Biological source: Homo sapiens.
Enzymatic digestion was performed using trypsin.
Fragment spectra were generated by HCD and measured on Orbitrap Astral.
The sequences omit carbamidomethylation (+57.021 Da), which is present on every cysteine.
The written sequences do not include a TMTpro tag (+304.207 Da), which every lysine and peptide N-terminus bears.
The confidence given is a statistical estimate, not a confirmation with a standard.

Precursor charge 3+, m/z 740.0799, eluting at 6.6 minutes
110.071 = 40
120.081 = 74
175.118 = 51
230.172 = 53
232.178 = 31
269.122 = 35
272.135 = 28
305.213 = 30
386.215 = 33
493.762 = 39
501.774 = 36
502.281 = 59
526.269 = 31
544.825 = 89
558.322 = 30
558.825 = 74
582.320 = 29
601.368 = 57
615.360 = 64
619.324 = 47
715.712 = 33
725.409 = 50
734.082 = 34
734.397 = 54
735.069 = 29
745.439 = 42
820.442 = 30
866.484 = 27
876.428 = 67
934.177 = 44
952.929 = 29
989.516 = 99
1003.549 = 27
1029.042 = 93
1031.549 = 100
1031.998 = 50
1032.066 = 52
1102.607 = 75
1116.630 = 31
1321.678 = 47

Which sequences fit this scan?
* VREEGQLILFQNTPNR, very high, 99%

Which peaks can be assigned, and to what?
120.081 (imm. F); 175.118 (y1); 272.135 (y2-NH3); 305.213 (tag ion); 386.215 (y3); 493.762 (b6-NH3++); 502.281 (b6++); 558.825 (b7++); 615.360 (b8++); 734.082 (precursor-H2O+++); 734.397 (precursor-NH3+++); 745.439 (b10++); 866.484 (b12++); 876.428 (y7); 989.516 (y8); 1003.549 (b6); 1102.607 (y9); 1116.630 (b7)

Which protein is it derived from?
85/88 kDa calcium-independent phospholipase A2 (PLA2G6, O60733), residues 38 to 53.

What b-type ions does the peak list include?
b6, b7, b8, b10 and b12.

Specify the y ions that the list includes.
y1, y3, y7, y8 and y9.